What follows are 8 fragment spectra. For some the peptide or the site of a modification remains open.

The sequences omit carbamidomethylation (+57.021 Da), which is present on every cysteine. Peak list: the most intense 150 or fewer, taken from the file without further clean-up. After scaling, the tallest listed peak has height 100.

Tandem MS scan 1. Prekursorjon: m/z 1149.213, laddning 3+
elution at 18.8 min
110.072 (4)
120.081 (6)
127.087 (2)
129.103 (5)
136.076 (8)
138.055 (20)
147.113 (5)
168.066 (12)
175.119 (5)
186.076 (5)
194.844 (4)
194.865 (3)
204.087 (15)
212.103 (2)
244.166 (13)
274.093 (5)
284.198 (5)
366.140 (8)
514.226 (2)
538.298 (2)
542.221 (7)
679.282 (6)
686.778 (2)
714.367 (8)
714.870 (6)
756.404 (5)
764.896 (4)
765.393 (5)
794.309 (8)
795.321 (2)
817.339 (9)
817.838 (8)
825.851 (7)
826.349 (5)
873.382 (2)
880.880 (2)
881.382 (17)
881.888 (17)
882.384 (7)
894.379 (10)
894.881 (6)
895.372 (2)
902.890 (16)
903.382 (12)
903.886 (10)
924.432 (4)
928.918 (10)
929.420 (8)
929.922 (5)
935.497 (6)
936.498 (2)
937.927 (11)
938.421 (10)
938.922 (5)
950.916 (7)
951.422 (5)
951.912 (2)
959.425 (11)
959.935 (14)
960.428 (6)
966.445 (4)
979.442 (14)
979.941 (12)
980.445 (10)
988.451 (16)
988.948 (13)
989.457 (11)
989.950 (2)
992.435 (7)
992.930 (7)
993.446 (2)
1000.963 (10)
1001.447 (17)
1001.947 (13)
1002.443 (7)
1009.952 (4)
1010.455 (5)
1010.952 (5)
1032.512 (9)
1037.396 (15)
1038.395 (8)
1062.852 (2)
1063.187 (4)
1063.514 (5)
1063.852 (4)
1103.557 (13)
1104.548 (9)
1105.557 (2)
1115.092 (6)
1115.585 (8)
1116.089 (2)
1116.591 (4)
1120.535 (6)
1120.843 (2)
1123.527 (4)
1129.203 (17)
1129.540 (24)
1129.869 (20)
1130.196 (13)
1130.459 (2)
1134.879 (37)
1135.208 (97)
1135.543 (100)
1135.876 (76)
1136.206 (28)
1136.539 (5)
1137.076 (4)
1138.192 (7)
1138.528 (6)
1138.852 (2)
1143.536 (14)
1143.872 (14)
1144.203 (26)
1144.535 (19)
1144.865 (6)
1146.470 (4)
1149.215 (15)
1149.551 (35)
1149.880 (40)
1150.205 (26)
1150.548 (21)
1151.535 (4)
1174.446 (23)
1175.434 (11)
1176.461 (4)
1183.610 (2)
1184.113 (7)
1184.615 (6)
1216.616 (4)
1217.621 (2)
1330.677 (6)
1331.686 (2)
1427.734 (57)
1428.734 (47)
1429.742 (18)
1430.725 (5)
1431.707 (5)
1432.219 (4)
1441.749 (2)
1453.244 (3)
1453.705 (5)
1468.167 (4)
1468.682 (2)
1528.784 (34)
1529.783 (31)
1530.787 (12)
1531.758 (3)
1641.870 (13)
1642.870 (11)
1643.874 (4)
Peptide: TDTSHHDQDHPTFNK(carb)ITPNLAEFAFSLYR (0.99)
Theoretical neutral mass: 3444.6123 Da
Explained intensity: 42%
Taxon: Homo sapiens
Peaks accounted for: 110.072: imm(H); 120.081: imm(F); 136.076: imm(Y); 175.119: y1; 212.103: int. PN; 514.226: a5; 538.298: y4; 542.221: b5; 679.282: b6; 686.778: b12++; 714.367: y12++; 714.870: y12++ 13C; 756.404: y6; 764.896: y13++; 765.393: y13++ 13C; 794.309: b7; 817.339: b14++; 817.838: b14++ 13C; 894.379: b15-NH3++; 894.881: b15-NH3++ 13C; 902.890: b15++; 950.916: b16-NH3++; 951.422: b16-NH3++ 13C; 959.425: b16++; 1001.447: b17-NH3++; 1001.947: b17-NH3++ 13C; 1002.443: b17-NH3++ 13C2; 1009.952: b17++; 1010.455: b17++ 13C; 1010.952: b17++ 13C2; 1032.512: y8; 1037.396: b9; 1038.395: b9 13C; 1103.557: y9; 1143.536: prec-NH3+++; 1143.872: prec-NH3+++ 13C; 1144.203: prec-NH3+++ 13C2; 1144.535: prec-NH3+++ 13C3; 1149.215: prec+++; 1149.551: prec+++ 13C; 1149.880: prec+++ 13C2; 1150.205: prec+++ 13C3; 1174.446: b10; 1330.677: y11; 1331.686: y11 13C; 1427.734: y12; 1428.734: y12 13C; 1429.742: y12 13C2; 1528.784: y13; 1529.783: y13 13C; 1530.787: y13 13C2; 1641.870: y14; 1642.870: y14 13C; 1643.874: y14 13C2

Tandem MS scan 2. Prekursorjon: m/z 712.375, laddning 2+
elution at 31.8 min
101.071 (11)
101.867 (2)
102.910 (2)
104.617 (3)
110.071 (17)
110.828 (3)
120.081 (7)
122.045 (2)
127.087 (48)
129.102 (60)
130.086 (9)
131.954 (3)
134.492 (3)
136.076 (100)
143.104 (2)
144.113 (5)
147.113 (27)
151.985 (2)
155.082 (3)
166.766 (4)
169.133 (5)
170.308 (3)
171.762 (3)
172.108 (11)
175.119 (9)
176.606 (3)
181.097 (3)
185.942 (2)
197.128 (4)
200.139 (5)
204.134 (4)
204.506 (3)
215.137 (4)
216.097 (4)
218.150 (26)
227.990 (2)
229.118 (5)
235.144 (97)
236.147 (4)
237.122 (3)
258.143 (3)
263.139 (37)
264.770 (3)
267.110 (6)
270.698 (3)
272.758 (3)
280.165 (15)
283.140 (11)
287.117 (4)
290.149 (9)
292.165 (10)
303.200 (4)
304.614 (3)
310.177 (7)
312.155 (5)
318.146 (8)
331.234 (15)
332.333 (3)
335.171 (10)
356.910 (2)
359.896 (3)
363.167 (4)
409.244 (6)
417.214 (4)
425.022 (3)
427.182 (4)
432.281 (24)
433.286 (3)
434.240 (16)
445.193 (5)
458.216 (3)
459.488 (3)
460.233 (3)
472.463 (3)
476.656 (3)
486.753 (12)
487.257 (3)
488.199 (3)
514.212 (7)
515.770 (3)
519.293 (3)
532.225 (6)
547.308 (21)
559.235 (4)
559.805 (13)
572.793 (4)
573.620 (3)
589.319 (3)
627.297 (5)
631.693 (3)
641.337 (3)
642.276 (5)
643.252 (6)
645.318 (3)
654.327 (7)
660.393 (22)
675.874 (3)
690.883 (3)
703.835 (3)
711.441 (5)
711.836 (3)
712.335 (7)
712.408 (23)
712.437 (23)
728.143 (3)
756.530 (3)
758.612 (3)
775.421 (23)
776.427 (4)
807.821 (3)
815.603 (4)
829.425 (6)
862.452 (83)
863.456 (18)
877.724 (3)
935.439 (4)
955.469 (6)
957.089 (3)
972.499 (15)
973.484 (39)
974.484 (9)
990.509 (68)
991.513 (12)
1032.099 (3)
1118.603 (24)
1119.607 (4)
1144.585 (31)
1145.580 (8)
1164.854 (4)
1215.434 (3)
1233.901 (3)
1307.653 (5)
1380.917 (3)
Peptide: (carb)-VYKQSDLDTLAK (0.99)
Theoretical neutral mass: 1422.7355 Da
Explained intensity: 52%
Taxon: Homo sapiens
Peaks accounted for: 101.071: imm(Q); 129.102: y1-H2O; 130.086: y1-NH3; 136.076: imm(Y); 147.113: y1; 197.128: int. TL-H2O; 200.139: y2-H2O; 215.137: int. TL; 216.097: int. QS; 218.150: y2; 229.118: int. DL; 292.165: int. YK; 331.234: y3; 417.214: b3-NH3; 432.281: y4; 433.286: y4 13C; 434.240: b3; 445.193: int. DLDT; 486.753: y9-H2O++; 487.257: y9-H2O++ 13C; 547.308: y5; 559.805: y10++; 641.337: y11++; 660.393: y6; 775.421: y7; 776.427: y7 13C; 862.452: y8; 863.456: y8 13C; 972.499: y9-H2O; 973.484: y9-NH3; 974.484: y9-NH3 13C; 990.509: y9; 991.513: y9 13C; 1118.603: y10; 1119.607: y10 13C

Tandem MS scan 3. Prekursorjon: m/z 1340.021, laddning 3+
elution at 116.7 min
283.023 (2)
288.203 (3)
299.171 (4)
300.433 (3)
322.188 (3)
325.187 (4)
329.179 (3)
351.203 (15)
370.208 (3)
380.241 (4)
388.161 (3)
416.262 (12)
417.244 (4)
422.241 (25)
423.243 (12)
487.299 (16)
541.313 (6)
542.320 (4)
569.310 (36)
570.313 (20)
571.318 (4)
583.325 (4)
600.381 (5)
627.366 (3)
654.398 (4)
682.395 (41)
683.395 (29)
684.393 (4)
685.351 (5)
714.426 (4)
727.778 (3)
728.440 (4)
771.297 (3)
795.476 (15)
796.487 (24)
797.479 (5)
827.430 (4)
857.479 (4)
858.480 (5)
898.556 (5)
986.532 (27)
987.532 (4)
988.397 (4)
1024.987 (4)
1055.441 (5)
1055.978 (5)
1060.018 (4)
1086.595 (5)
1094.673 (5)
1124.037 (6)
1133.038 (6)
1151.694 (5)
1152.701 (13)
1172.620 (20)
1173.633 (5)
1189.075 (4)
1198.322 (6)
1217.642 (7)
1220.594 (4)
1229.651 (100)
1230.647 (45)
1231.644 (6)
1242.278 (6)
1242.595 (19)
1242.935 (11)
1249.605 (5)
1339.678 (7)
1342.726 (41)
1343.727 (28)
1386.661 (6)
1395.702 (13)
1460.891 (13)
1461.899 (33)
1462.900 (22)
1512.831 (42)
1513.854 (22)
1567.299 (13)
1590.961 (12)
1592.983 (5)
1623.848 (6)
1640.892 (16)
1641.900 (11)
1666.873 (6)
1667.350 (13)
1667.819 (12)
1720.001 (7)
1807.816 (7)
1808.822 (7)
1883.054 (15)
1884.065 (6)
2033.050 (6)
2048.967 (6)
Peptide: ASLEGNLAETENRYCVQLSQIQGLIGSVEEQLAQLR selected as M+1 (0.80); or ASLEGNLAETENRYCVQLSQ(deam)IQGLIGSVEEQLAQLR (0.10)
The 1 Da shift has two readings: isotope or deamidation.
Taxon: Homo sapiens
Peaks accounted for for the first candidate: 288.203: y2; 299.171: int. NLA; 329.179: int. QLS; 370.208: int. QIQ; 388.161: int. CVQ; 416.262: y3; 487.299: y4; 600.381: y5; 685.351: b7; 728.440: y6; 857.479: y7; 858.480: y7 13C; 986.532: y8; 987.532: y8 13C; 1024.987: b18++; 1124.037: b20-NH3++; 1172.620: y10; 1173.633: y10 13C; 1189.075: b21++; 1229.651: y11; 1230.647: y11 13C; 1231.644: y11 13C2; 1339.678: prec+++; 1342.726: y12; 1343.727: y12 13C; 1512.831: y14; 1623.848: y15-NH3; 1640.892: y15; 1641.900: y15 13C; 1666.873: y29++; 1807.816: b16; 1808.822: b16 13C; 2048.967: b18

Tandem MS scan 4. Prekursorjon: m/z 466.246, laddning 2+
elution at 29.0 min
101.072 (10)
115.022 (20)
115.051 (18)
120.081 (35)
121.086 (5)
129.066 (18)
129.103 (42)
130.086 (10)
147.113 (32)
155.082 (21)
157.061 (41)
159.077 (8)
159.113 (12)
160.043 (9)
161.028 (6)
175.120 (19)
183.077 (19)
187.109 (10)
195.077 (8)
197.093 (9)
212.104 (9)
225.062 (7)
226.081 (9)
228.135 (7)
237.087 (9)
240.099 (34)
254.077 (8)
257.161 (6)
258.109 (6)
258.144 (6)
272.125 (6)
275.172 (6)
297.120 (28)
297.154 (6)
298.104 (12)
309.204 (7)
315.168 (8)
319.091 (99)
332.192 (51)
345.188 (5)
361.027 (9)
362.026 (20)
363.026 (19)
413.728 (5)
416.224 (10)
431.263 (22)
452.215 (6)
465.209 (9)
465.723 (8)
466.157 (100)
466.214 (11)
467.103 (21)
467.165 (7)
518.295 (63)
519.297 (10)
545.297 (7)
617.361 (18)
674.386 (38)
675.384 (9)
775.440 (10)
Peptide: (ac)-NTGVSVGQK (0.99)
Theoretical neutral mass: 930.4771 Da
Explained intensity: 47%
Taxon: Homo sapiens
Peaks accounted for: 101.072: imm(Q); 129.066: a1; 129.103: y1-H2O; 130.086: y1-NH3; 147.113: y1; 157.061: b1; 159.077: int. TG; 159.113: int. VS-CO; 187.109: int. VS; 240.099: b2-H2O; 257.161: y2-H2O; 258.109: b2; 258.144: y2-NH3; 275.172: y2; 297.120: b3-H2O; 298.104: b3-NH3; 315.168: y3-NH3; 332.192: y3; 431.263: y4; 518.295: y5; 519.297: y5 13C; 617.361: y6; 674.386: y7; 675.384: y7 13C; 775.440: y8

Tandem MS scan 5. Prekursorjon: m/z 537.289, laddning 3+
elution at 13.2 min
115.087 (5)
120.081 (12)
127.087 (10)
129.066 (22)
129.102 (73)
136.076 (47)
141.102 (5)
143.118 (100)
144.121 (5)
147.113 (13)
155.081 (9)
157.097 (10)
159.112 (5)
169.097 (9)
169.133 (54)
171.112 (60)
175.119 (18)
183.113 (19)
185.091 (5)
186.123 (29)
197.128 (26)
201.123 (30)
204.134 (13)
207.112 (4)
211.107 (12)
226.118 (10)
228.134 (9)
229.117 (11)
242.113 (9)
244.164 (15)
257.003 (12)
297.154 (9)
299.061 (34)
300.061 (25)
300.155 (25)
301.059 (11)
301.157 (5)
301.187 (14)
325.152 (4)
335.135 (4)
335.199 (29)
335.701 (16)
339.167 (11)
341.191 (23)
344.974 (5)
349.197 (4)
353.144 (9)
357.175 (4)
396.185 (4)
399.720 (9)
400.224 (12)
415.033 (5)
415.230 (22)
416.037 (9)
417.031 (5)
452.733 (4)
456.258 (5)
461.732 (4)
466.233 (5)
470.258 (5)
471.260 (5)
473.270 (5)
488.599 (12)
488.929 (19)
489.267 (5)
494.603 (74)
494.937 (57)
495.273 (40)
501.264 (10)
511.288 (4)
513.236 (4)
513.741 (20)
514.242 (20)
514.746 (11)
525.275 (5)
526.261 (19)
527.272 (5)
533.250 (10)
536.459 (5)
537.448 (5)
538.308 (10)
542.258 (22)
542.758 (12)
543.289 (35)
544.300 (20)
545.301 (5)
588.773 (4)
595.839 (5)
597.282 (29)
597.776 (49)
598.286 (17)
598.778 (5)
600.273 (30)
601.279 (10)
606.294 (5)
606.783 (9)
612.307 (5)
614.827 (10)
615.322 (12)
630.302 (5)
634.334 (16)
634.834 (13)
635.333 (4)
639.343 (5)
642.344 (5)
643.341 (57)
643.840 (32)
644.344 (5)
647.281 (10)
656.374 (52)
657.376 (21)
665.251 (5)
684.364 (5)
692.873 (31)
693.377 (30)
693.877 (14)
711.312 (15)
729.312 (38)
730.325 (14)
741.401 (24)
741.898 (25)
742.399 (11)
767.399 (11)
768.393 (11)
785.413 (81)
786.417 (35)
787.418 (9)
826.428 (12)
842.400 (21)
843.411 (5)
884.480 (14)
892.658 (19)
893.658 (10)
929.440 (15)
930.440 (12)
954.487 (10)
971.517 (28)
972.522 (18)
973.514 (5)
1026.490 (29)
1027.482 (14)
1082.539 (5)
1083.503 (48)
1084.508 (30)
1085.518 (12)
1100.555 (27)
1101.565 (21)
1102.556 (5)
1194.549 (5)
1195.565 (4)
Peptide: GAPVGKESVELQNGPK (0.99)
Theoretical neutral mass: 1608.8471 Da
Explained intensity: 40%
Taxon: Homo sapiens
Peaks accounted for: 129.066: b2; 129.102: y1-H2O; 147.113: y1; 226.118: b3; 244.164: y2; 301.187: y3; 415.230: y4; 470.258: int. VELQ; 494.603: y14+++; 494.937: y14+++ 13C; 495.273: y14+++ 13C2; 511.288: int. PVGKE; 526.261: y5-NH3; 543.289: y5; 614.827: y11++; 634.334: y12-H2O++; 634.834: y12-H2O++ 13C; 635.333: y12-H2O++ 13C2; 639.343: b7; 643.341: y12++; 643.840: y12++ 13C; 644.344: y12++ 13C2; 656.374: y6; 657.376: y6 13C; 684.364: y13-NH3++; 692.873: y13++; 693.377: y13++ 13C; 693.877: y13++ 13C2; 741.401: y14++; 741.898: y14++ 13C; 742.399: y14++ 13C2; 767.399: y7-H2O; 768.393: y7-NH3; 785.413: y7; 786.417: y7 13C; 787.418: y7 13C2; 884.480: y8; 954.487: b10; 971.517: y9; 972.522: y9 13C; 1082.539: y10-H2O; 1100.555: y10; 1101.565: y10 13C
Looks chimeric with: AVEVQGPSLESGDHGK (3+), giving 171.112: b2; 204.134: y2; 300.155: b3; 341.191: y3; 600.273: y6; 729.312: y7; 842.400: y8; 1026.490: y10; 1083.503: y11

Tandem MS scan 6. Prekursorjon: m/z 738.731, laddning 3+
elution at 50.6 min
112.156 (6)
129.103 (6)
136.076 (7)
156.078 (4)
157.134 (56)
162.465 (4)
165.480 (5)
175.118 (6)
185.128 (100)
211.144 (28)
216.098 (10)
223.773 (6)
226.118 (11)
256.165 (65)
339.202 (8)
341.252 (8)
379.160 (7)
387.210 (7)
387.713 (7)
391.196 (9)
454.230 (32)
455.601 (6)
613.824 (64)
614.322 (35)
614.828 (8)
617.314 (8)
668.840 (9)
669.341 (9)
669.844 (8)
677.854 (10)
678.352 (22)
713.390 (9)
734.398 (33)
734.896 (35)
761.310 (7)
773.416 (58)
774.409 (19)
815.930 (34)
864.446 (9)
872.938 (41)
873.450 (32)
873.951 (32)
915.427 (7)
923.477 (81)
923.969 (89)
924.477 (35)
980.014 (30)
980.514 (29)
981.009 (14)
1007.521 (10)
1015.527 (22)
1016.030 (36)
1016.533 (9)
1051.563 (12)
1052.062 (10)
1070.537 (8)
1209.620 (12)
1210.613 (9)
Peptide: LAALTNYLQPQLDWQARGR (0.99)
Theoretical neutral mass: 2213.1705 Da
Explained intensity: 71%
Taxon: Homo sapiens
Peaks accounted for: 136.076: imm(Y); 157.134: a2; 175.118: y1; 185.128: b2; 216.098: int. TN; 226.118: int. QP; 256.165: b3; 339.202: int. LQP; 379.160: int. TNY; 387.210: y6++; 387.713: y6++ 13C; 391.196: int. NYL; 454.230: int. PQLD; 613.824: y10++; 614.322: y10++ 13C; 614.828: y10++ 13C2; 668.840: y11-H2O++; 669.341: y11-NH3++; 669.844: y11-NH3++ 13C; 677.854: y11++; 734.398: y12++; 734.896: y12++ 13C; 773.416: y6; 815.930: y13++; 864.446: y14-NH3++; 872.938: y14++; 923.477: y15++; 980.014: y16++; 980.514: y16++ 13C; 981.009: y16++ 13C2; 1015.527: y17++; 1016.030: y17++ 13C; 1016.533: y17++ 13C2; 1209.620: y10-NH3; 1210.613: y10-NH3 13C

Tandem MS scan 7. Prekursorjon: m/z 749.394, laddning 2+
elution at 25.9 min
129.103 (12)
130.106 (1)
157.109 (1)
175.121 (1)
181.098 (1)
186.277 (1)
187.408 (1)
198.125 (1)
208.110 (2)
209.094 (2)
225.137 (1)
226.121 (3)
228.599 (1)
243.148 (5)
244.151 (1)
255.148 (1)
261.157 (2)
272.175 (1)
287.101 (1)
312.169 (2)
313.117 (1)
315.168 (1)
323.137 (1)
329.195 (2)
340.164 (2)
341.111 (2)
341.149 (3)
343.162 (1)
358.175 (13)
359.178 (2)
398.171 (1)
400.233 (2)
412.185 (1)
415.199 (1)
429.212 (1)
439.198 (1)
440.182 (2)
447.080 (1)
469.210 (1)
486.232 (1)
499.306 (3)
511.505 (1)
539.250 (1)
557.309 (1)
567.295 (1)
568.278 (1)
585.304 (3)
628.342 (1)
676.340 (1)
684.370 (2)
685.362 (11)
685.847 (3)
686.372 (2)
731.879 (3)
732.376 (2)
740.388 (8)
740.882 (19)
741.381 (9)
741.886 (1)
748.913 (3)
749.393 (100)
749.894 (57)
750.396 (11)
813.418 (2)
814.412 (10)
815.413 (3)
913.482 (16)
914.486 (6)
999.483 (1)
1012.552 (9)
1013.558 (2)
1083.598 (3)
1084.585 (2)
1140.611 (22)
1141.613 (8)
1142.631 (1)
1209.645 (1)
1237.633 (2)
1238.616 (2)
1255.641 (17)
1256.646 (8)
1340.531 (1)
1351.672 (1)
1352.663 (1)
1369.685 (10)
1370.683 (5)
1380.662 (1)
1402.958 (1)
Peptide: KNN(deam)GAVVEGEVAGPR (0.99)
Theoretical neutral mass: 1496.7583 Da
Explained intensity: 87%
Taxon: Homo sapiens
Peaks accounted for: 157.109: y1-H2O; 175.121: y1; 225.137: b2-H2O; 226.121: b2-NH3; 243.148: b2; 244.151: b2 13C; 255.148: y2-NH3; 272.175: y2; 287.101: int. NN(deam)G; 312.169: y3-NH3; 329.195: y3; 340.164: b3-H2O; 341.149: b3-NH3; 343.162: int. N(deam)GAV; 358.175: b3; 359.178: b3 13C; 398.171: b4-NH3; 400.233: y4; 415.199: b4; 469.210: b5-NH3; 486.232: b5; 499.306: y5; 557.309: a6; 567.295: b6-H2O; 568.278: b6-NH3; 585.304: b6; 628.342: y6; 676.340: y14-H2O++; 684.370: b7; 740.388: prec-H2O++; 740.882: prec-NH3++; 741.381: prec-NH3++ 13C; 741.886: prec-NH3++ 13C2; 749.393: prec++; 749.894: prec++ 13C; 750.396: prec++ 13C2; 813.418: b8; 814.412: y8; 815.413: y8 13C; 913.482: y9; 914.486: y9 13C; 999.483: b10; 1012.552: y10; 1013.558: y10 13C; 1083.598: y11; 1140.611: y12; 1141.613: y12 13C; 1237.633: y13-H2O; 1238.616: y13-NH3; 1255.641: y13; 1256.646: y13 13C; 1351.672: y14-H2O; 1352.663: y14-NH3; 1369.685: y14; 1370.683: y14 13C

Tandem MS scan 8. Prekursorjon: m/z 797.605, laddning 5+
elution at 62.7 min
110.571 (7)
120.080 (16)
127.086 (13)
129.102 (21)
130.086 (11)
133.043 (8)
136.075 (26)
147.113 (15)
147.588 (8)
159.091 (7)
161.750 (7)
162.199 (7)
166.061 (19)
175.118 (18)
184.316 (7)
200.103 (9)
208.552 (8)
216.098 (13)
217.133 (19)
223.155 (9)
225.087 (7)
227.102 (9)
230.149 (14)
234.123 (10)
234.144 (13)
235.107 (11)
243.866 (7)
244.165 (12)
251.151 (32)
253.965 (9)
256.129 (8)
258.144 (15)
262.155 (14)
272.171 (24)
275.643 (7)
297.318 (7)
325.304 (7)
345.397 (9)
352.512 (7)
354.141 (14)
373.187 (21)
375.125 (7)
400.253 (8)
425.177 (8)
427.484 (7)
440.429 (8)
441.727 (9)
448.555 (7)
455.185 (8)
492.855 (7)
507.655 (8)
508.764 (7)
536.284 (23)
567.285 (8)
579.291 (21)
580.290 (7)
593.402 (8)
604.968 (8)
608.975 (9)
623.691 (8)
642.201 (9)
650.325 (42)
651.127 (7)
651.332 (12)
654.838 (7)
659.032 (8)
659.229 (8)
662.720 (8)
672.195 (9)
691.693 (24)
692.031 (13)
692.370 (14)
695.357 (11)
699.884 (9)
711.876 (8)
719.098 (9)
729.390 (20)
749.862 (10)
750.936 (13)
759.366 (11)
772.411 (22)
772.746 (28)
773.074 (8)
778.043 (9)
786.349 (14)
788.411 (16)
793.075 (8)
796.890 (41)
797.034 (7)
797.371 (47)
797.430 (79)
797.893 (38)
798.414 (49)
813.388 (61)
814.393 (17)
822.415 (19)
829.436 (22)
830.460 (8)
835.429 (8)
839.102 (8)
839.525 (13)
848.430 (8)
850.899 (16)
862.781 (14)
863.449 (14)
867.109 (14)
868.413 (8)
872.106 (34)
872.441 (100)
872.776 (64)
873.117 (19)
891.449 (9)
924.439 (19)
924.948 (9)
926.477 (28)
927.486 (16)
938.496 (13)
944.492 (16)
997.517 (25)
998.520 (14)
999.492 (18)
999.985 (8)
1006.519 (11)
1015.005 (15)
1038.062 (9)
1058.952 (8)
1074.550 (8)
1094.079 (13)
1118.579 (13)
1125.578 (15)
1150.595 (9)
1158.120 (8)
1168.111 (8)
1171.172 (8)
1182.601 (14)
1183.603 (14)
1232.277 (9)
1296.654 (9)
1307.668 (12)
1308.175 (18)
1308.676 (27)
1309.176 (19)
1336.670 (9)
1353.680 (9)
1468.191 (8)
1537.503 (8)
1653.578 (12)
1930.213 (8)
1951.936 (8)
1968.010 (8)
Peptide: IHSLSSNKPQRPVFTHENIQGGGEPFQALYNYTPR selected as M+1 (0.85)
Theoretical neutral mass: 3981.9874 Da
Explained intensity: 35%
Taxon: Homo sapiens
Peaks accounted for: 120.080: imm(F); 136.075: imm(Y); 175.118: y1; 217.133: b4-H2O++; 223.155: a2; 251.151: b2; 272.171: y2; 373.187: int. PFQ; 536.284: y4; 650.325: y5; 651.332: y5 13C; 691.693: b18+++; 692.031: b18+++ 13C; 692.370: b18+++ 13C2; 729.390: b19+++; 749.862: y12++; 813.388: y6; 814.393: y6 13C; 872.106: b24+++; 872.441: b24+++ 13C; 872.776: b24+++ 13C2; 873.117: b24+++ 13C3; 926.477: y7; 927.486: y7 13C; 997.517: y8; 998.520: y8 13C; 1125.578: y9; 1307.668: b24++; 1308.175: b24++ 13C; 1308.676: b24++ 13C2; 1309.176: b24++ 13C3

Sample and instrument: The sample under study is from Homo sapiens. The digesting enzyme was trypsin. MS2 fragmentation method: HCD.